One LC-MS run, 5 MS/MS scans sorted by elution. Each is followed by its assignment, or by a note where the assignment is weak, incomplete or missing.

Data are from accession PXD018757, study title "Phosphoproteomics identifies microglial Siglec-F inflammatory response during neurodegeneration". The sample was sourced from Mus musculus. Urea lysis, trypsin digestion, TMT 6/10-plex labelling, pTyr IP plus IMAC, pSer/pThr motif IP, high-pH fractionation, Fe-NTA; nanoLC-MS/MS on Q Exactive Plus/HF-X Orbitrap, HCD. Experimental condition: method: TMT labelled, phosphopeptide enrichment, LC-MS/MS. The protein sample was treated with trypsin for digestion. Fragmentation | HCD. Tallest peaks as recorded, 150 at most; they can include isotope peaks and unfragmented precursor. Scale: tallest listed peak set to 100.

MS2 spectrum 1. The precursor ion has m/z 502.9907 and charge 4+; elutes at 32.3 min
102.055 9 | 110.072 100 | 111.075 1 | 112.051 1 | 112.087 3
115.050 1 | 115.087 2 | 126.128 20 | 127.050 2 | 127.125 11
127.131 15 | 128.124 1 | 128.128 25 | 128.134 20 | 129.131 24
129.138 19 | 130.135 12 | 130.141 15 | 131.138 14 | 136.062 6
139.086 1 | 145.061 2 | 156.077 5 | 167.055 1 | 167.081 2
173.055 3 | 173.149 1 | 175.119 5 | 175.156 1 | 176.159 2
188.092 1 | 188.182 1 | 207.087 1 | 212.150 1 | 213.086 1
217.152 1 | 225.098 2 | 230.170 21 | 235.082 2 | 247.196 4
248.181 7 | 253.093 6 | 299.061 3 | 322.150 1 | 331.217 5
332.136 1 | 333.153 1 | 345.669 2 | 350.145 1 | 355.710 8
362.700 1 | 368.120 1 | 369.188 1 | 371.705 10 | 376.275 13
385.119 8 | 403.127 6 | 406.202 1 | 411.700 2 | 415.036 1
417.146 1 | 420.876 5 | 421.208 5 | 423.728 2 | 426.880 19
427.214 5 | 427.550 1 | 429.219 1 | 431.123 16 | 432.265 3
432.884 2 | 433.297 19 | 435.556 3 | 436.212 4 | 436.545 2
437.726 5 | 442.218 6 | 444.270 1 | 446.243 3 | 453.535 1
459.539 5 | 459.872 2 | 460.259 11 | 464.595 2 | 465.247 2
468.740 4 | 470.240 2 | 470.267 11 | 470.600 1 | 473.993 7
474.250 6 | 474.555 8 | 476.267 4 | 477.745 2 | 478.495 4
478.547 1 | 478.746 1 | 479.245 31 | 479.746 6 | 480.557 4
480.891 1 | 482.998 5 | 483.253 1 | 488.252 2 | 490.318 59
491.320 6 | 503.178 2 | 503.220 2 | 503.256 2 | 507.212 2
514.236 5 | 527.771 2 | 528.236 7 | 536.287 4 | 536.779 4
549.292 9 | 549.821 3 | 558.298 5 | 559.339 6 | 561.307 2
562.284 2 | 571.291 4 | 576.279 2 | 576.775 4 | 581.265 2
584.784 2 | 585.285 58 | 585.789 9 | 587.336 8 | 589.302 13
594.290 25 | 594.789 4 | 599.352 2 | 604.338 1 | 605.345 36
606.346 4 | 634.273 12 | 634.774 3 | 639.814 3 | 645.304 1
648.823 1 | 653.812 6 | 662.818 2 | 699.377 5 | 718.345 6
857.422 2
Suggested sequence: (tmt)-TEEERT(ph)PNHDGGK(tmt) via the M+1 peak (90%)
Assignments: 376.28 (y1); 433.30 (y2); 217.15 (y2(2+)); 490.32 (y3); 605.35 (y4); 371.71 (y5(2+)); 331.22 (b1); 460.26 (b2); 589.30 (b3); 718.35 (b4); 437.73 (b5(2+)); 528.24 (b6(2+)); 587.34 (y4-H2O); 362.70 (y5-H2O(2+)); 468.74 (y7-NH3(2+)); 571.29 (b3-H2O); 857.42 (b5-NH3); 479.25 (b6-H3PO4(2+)); 527.77 (b7-H3PO4(2+)); 432.27 (a2); 561.31 (a3); 115.05 (internal-GG); 145.06 (internal-DG-CO); 173.06 (internal-DG); 225.10 (internal-HD-CO); 253.09 (internal-HD); 102.06 (imm E); 110.07 (imm H); 112.09 (imm R-NH3); 230.17 (whole tag); 126.13 (reporter ion); 127.13 (reporter ion); 127.13 (reporter ion); 128.12 (reporter ion); 128.13 (reporter ion); 128.13 (reporter ion); 129.13 (reporter ion); 129.14 (reporter ion); 130.14 (reporter ion); 130.14 (reporter ion); 131.14 (reporter ion); 111.08 (imm H isotope); 479.75 (b6-H3PO4(2+) isotope); 491.32 (y3 isotope); 606.35 (y4 isotope)

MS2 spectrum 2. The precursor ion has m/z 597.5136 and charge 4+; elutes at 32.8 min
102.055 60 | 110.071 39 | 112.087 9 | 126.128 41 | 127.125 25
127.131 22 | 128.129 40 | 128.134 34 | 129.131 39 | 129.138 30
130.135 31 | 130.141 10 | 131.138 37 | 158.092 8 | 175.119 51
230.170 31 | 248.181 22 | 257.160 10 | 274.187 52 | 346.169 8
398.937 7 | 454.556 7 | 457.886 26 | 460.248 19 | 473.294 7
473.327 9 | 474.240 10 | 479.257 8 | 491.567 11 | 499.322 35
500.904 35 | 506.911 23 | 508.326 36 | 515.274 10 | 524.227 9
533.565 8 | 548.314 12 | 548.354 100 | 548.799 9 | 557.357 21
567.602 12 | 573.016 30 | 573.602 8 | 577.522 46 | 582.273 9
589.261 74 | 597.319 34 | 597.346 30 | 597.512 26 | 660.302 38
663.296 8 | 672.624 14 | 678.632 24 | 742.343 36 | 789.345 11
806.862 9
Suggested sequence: (tmt)-EDDAES(ph)GGRRSEAEEGEVR (50%); else (tmt)-EDDAESGGRRS(ph)EAEEGEVR (40%)
Assignments, assuming the first: 175.12 (y1); 274.19 (y2); 460.25 (y4); 474.24 (b2); 589.26 (b3); 660.30 (b4); 789.35 (b5); 158.09 (y1-NH3); 257.16 (y2-NH3); 573.02 (prec-H3PO4(4+)); 597.51 (prec(4+)); 102.06 (imm E); 112.09 (imm R-NH3); 230.17 (whole tag); 126.13 (reporter ion); 127.13 (reporter ion); 127.13 (reporter ion); 128.13 (reporter ion); 128.13 (reporter ion); 129.13 (reporter ion); 129.14 (reporter ion); 130.14 (reporter ion); 130.14 (reporter ion); 131.14 (reporter ion)

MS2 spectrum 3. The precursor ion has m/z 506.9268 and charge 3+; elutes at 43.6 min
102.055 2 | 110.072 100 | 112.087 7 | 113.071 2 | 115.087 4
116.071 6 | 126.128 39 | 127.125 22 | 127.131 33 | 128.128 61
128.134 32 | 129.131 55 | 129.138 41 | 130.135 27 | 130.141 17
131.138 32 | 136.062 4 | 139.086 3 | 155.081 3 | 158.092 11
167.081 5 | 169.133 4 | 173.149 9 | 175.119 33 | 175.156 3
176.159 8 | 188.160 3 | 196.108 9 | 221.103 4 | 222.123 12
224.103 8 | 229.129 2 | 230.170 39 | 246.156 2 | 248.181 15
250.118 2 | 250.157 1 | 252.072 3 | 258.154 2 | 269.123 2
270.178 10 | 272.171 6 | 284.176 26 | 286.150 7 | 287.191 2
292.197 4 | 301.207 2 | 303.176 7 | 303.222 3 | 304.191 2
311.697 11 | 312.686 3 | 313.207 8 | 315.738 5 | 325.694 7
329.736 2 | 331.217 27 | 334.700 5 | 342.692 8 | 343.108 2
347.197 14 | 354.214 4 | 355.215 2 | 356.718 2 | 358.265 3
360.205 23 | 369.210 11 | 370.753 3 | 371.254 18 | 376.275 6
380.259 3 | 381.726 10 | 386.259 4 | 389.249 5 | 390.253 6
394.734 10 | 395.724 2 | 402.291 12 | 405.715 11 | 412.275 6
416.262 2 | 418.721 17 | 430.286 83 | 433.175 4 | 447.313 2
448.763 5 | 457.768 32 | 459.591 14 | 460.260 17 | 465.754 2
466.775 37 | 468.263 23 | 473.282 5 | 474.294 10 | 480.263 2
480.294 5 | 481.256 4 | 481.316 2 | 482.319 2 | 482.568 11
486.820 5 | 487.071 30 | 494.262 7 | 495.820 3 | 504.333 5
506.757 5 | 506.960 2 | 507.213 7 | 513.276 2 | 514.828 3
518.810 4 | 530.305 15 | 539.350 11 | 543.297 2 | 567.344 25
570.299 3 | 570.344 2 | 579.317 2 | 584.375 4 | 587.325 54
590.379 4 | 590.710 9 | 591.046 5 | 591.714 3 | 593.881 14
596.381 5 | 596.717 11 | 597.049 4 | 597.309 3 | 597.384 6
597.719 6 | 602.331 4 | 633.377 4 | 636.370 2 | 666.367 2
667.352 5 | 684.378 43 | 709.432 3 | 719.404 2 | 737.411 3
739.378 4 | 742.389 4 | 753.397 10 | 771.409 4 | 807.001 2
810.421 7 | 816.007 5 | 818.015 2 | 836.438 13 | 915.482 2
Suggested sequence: (tmt)-TVHT(ph)SPGGGLGAR (55%); else (tmt)-TVHTS(ph)PGGGLGAR (45%)
Assignments, assuming the first: 175.12 (y1); 246.16 (y2); 303.18 (y3); 416.26 (y4); 473.28 (y5); 530.31 (y6); 587.33 (y7); 684.38 (y8); 342.69 (y8(2+)); 771.41 (y9); 331.22 (b1); 430.29 (b2); 567.34 (b3); 284.18 (b3(2+)); 158.09 (y1-NH3); 229.13 (y2-NH3); 286.15 (y3-NH3); 513.28 (y6-NH3); 570.30 (y7-NH3); 667.35 (y8-NH3); 753.40 (y9-H2O); 412.28 (b2-H2O); 325.69 (b4-H3PO4(2+)); 737.41 (b5-H3PO4); 369.21 (b5-H3PO4(2+)); 303.22 (a1); 402.29 (a2); 539.35 (a3); 155.08 (internal-PG); 269.12 (internal-PGGG); 110.07 (imm H); 112.09 (imm R-NH3); 230.17 (whole tag); 126.13 (reporter ion); 127.13 (reporter ion); 127.13 (reporter ion); 128.13 (reporter ion); 128.13 (reporter ion); 129.13 (reporter ion); 129.14 (reporter ion); 130.14 (reporter ion); 130.14 (reporter ion); 131.14 (reporter ion)

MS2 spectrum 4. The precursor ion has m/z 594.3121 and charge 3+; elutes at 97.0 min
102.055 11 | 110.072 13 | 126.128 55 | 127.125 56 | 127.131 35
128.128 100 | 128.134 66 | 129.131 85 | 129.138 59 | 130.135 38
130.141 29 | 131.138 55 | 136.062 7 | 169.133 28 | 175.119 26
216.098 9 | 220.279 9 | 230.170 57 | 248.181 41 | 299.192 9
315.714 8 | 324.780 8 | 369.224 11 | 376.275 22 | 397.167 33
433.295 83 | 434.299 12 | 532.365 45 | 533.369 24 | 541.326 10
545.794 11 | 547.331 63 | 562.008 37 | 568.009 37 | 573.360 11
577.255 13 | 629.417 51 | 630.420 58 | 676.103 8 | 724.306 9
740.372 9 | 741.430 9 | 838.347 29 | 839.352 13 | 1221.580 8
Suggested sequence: (tmt)-S(ph)PTENVNTPVGK(tmt) (99%)
Assignments: 376.28 (y1); 433.30 (y2); 532.37 (y3); 629.42 (y4); 397.17 (b1); 724.31 (b4); 838.35 (b5); 577.26 (b3-H2O); 740.37 (b5-H3PO4); 102.06 (imm E); 230.17 (whole tag); 126.13 (reporter ion); 127.13 (reporter ion); 127.13 (reporter ion); 128.13 (reporter ion); 128.13 (reporter ion); 129.13 (reporter ion); 129.14 (reporter ion); 130.14 (reporter ion); 130.14 (reporter ion); 131.14 (reporter ion); 434.30 (y2 isotope); 533.37 (y3 isotope); 839.35 (b5 isotope)

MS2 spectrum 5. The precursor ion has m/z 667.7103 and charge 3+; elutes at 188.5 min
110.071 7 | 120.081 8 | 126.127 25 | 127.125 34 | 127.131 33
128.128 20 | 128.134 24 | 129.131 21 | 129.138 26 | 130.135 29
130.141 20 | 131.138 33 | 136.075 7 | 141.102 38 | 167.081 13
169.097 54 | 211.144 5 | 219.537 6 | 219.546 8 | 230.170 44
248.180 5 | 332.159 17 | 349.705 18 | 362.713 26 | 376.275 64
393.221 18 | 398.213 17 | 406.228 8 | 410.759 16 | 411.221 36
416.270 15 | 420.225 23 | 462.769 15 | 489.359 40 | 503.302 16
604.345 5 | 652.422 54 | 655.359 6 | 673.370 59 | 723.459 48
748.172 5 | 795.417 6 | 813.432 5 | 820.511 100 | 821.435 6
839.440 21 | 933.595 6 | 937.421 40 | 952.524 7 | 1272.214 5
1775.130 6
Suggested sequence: (tmt)-SVSTS(ph)PSILPAYLK(tmt) (95%)
Assignments: 376.28 (y1); 489.36 (y2); 652.42 (y3); 723.46 (y4); 820.51 (y5); 410.76 (y5(2+)); 933.60 (y6); 416.27 (b2); 503.30 (b3); 604.35 (b4); 673.37 (b5-H3PO4); 937.42 (b7-H2O); 141.10 (internal-PA-CO); 169.10 (internal-PA); 211.14 (internal-LP); 332.16 (internal-PAY); 136.08 (imm Y); 230.17 (whole tag); 126.13 (reporter ion); 127.13 (reporter ion); 127.13 (reporter ion); 128.13 (reporter ion); 128.13 (reporter ion); 129.13 (reporter ion); 129.14 (reporter ion); 130.14 (reporter ion); 130.14 (reporter ion); 131.14 (reporter ion)